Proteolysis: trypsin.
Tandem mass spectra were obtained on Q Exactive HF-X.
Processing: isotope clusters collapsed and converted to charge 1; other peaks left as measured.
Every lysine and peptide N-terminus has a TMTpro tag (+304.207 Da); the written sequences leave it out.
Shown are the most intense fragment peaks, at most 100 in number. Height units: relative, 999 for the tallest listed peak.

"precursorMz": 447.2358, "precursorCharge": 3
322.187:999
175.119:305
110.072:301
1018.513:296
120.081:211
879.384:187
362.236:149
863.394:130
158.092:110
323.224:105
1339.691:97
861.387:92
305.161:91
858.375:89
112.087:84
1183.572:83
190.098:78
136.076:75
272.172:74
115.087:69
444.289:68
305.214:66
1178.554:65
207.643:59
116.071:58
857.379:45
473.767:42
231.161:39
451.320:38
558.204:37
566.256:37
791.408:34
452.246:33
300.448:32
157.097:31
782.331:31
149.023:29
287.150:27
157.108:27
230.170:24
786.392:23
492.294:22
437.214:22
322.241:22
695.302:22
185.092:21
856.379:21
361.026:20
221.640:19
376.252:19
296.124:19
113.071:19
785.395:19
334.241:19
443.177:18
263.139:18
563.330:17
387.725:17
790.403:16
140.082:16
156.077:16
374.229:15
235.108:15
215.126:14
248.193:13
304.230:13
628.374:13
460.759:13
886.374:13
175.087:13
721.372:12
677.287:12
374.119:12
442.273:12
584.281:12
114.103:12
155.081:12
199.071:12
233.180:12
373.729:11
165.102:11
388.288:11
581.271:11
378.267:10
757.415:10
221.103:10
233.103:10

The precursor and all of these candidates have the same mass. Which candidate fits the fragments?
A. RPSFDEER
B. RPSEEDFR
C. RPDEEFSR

B. Matching the b and y ions to the spectrum gives 5 for A, 11 for B and 4 for C.

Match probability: 0.99
Peak annotations:
y1	175.12
y2	322.19
y3	437.21
y4	566.26
y5	695.30
y6	782.33
y7	879.38
b1 2+	231.16
b4 2+	387.73
b5 2+	452.25
b6	1018.51
y1-H2O	157.11
y1-NH3	158.09
y2-NH3	305.16
y5-H2O	677.29
b3-NH3	628.37
b4-NH3	757.42
precursor	1339.69
int PS-CO	157.10
int PS	185.09
int EED	374.12
int PSEE	443.18
int PSEED	558.20
R-NH3 immonium	112.09
F immonium	120.08
tag ion	305.21